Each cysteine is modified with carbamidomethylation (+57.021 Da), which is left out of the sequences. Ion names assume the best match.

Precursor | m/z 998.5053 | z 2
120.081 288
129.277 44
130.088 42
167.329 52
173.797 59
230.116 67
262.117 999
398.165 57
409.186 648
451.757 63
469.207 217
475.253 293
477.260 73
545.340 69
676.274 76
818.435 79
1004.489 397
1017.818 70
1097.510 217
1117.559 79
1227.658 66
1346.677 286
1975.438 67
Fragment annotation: y(4) at 475.253 | y(7) +ETI at 818.435 | y(9) +AD at 1004.489 | y(10) +L at 1117.559 | y(12) +TQ at 1346.677 | b(2) +FN at 262.117 | b(3) +F at 409.186 | y(1)-NH3 at 130.088 | immonium F at 120.081
Possible identities:
  FNFLQTQLADETINVDK (90%)
Formula: C89H138N22O30 | Mass error: +0.6 ppm | Species: Trichoplusia ni | Residues whose order the peaks leave open: F1-N2, L4-Q5, T6-Q7, A9-D10, E11-I13, N14-K17

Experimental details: Species listed for the study: Spodoptera frugiperda and Trichoplusia ni. Protein digestion was performed with trypsin. Where isotope peaks gave a fragment's charge, it was converted to its singly charged m/z.